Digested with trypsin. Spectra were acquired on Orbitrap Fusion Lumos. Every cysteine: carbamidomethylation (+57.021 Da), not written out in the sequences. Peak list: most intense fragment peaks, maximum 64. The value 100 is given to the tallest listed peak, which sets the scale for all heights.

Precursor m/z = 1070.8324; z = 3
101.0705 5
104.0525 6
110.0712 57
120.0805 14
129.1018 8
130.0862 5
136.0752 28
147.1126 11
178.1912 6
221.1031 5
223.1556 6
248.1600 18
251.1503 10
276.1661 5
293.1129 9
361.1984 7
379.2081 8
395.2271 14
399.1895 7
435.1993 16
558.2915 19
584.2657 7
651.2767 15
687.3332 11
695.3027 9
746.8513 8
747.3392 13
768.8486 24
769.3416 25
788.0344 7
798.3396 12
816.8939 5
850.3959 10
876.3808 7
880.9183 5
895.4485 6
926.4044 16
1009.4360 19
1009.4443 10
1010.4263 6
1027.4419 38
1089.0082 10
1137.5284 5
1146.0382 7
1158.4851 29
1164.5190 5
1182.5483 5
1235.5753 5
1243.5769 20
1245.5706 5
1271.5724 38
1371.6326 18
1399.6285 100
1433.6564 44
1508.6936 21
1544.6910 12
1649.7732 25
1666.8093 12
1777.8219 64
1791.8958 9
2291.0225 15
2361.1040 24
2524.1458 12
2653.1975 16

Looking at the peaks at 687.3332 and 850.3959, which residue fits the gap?
Subtraction gives 163.0627, which matches the residue mass of tyrosine (Y) (163.0633).

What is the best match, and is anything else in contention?
RYDSEFQTMLQHLQPTAENAYEYFTK, 0.99

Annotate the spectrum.
- 101.0705: Imm-Q
- 104.0525: Imm-M
- 110.0712: Imm-H
- 120.0805: Imm-F
- 129.1018: y1-H2O
- 130.0862: y1-NH3
- 136.0752: Imm-Y
- 147.1126: y1
- 223.1556: int HL-CO
- 248.1600: y2
- 251.1503: int HL
- 293.1129: int YE
- 379.2081: int LQH
- 395.2271: y3
- 399.1895: int PTAE
- 435.1993: b3
- 558.2915: y4
- 584.2657: int PTAENA
- 651.2767: b5
- 687.3332: y5
- 768.8486: b12^2
- 798.3396: b6
- 850.3959: y6
- 926.4044: b7
- 1009.4360: b8-H2O
- 1010.4263: b8-NH3
- 1027.4419: b8
- 1158.4851: b9
- 1164.5190: y9
- 1243.5769: a10
- 1271.5724: b10
- 1371.6326: a11
- 1399.6285: b11
- 1433.6564: y12
- 1544.6910: y13-NH3
- 1649.7732: b13
- 1777.8219: b14
- 2361.1040: b20
- 2524.1458: b21
- 2653.1975: b22

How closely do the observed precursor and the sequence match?
The error is -0.3 ppm, given a calculated m/z of 1070.8327.

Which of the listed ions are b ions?
b3, b5, b6, b7, b8, b9, b10, b11, b12, b13, b14, b20, b21 and b22.

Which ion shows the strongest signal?
mz=1399.6285; ion=b11; description=the first 11 residues (RYDSEFQTMLQ), charge 1+